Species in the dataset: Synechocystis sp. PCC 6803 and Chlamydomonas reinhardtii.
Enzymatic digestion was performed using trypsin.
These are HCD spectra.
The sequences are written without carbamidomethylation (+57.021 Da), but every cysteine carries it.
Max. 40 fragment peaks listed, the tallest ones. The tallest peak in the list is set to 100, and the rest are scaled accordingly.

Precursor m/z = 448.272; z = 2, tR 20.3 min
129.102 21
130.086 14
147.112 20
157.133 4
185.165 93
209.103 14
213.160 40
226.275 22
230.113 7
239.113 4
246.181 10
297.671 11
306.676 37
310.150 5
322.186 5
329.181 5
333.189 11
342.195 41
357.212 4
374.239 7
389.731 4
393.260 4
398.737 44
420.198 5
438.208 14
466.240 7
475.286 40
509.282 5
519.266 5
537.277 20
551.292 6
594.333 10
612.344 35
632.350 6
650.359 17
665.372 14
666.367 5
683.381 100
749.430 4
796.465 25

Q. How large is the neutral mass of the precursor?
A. In daltons, 894.529, from (m/z − 1.00728) × 2.

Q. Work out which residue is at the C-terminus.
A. K (lysine).

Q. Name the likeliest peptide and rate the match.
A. VLAHTQVK - 99%

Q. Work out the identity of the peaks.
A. y1-18 = 129.102; y1-17 = 130.086; y1 = 147.112; a2 = 185.165; internal AH = 209.103; b2 = 213.160; internal TQ = 230.113; internal HT = 239.113; y2 = 246.181; y5-18^2 = 297.671; y5^2 = 306.676; internal AHT = 310.150; internal LAH = 322.186; internal TQV = 329.181; y6-18^2 = 333.189; y6^2 = 342.195; y3-17 = 357.212; y3 = 374.239; y7-18^2 = 389.731; y7^2 = 398.737; internal AHTQ = 438.208; internal HTQV = 466.240; y4 = 475.286; y5-18 = 594.333; y5 = 612.344; b6-18 = 632.350; b6 = 650.359; y6-18 = 665.372; y6 = 683.381; b7 = 749.430; y7 = 796.465

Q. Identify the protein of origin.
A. Uncharacterized protein (CHLRE_10g417700v5, A8ID84, Chlamydomonas reinhardtii), residues 160 to 167 (shared; other genes: 1).

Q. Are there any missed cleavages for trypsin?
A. There are none.

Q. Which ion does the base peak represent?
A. Ion: y6. m/z: 683.381. Corresponds to the last 6 residues (AHTQVK), charge 1+.